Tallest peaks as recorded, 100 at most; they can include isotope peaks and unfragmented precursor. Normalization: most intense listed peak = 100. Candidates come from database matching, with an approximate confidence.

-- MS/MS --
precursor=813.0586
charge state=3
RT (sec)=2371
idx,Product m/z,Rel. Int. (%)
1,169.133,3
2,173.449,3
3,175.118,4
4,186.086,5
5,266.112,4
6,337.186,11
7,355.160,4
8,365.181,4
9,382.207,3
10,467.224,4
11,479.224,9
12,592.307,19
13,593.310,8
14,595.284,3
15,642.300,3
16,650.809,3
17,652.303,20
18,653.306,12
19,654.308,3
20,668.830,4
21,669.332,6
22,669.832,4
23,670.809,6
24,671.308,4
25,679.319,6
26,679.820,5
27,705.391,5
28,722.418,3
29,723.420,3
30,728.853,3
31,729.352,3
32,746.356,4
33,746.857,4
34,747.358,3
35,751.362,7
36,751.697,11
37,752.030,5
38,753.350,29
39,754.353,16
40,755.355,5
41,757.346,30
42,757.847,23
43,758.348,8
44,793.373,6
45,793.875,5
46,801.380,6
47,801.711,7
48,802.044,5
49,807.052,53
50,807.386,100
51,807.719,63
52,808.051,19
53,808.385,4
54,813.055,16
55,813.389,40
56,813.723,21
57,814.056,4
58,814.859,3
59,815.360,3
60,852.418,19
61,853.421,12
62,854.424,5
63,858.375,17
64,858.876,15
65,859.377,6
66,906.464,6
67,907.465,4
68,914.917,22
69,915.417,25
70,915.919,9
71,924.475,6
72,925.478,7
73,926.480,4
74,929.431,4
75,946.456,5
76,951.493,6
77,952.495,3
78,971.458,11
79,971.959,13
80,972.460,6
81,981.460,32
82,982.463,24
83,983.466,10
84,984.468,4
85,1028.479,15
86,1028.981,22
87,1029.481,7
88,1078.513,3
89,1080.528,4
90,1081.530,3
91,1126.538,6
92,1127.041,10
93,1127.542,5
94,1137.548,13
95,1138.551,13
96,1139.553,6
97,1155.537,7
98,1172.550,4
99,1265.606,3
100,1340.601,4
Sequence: QGPVNLLSDPEQGVEVTGQYER with a sodium ion in place of a proton (+21.982 Da) (unlocalised)
Match confidence: 90%
Precursor neutral mass: 2436.154 Da
Peak identities: 175.118 y1 | 186.086 b2 | 266.112 b3-NH3 | 355.160 int. PEQ | 365.181 b4-NH3 | 382.207 b4 | 467.224 y3 | 479.224 b5-NH3 | 592.307 b6-NH3 | 593.310 b6-NH3 isotope | 595.284 y4 | 652.303 y5 | 653.306 y5 isotope | 654.308 y5 2nd isotope | 705.391 b7-NH3 | 722.418 b7 | 723.420 b7 isotope | 746.356 y13++ | 746.857 y13++ isotope | 747.358 y13++ 2nd isotope | 751.362 y20+++ | 751.697 y20+++ isotope | 752.030 y20+++ 2nd isotope | 753.350 y6 | 754.353 y6 isotope | 755.355 y6 2nd isotope | 807.052 prec-H2O+++ | 807.386 prec-NH3+++ | 807.719 prec-NH3+++ isotope | 808.051 prec-NH3+++ 2nd isotope | 808.385 prec-NH3+++ 3rd isotope | 813.055 prec+++ | 813.389 prec+++ isotope | 813.723 prec+++ 2nd isotope | 814.056 prec+++ 3rd isotope | 814.859 y14++ | 815.360 y14++ isotope | 852.418 y7 | 853.421 y7 isotope | 854.424 y7 2nd isotope | 858.375 y15++ | 858.876 y15++ isotope | 859.377 y15++ 2nd isotope | 914.917 y16++ | 915.417 y16++ isotope | 915.919 y16++ 2nd isotope | 929.431 b9-NH3 | 946.456 b9 | 971.458 y17++ | 971.959 y17++ isotope | 972.460 y17++ 2nd isotope | 981.460 y8 | 982.463 y8 isotope | 983.466 y8 2nd isotope | 984.468 y8 3rd isotope | 1028.479 y18++ | 1028.981 y18++ isotope | 1029.481 y18++ 2nd isotope | 1080.528 y9 | 1081.530 y9 isotope | 1126.538 y20++ | 1127.041 y20++ isotope | 1127.542 y20++ 2nd isotope | 1137.548 y10 | 1138.551 y10 isotope | 1139.553 y10 2nd isotope | 1172.550 b11 | 1265.606 y11 | 1340.601 b13-NH3

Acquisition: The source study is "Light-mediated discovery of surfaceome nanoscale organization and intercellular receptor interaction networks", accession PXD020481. Development of LUX-MS, a light-triggered singlet oxygen generator proximity-labelling method for mapping cell surface protein interactions. These runs are the in vitro calibration experiment: SOG-coupled human transferrin was illuminated or kept in the dark, with or without biocytin-hydrazide, to find the light-induced amino acid modifications and their capture by hydrazide. Sample conditions: organism: Homo sapiens; material: purified holo-transferrin coupled to thiorhodamine singlet oxygen generator; biocytin-hydrazide: none; method: nanoLC reversed phase C18, Orbitrap Fusion Lumos, data-dependent acquisition. Protein cleavage by trypsin. The spectra were recorded with HCD fragmentation.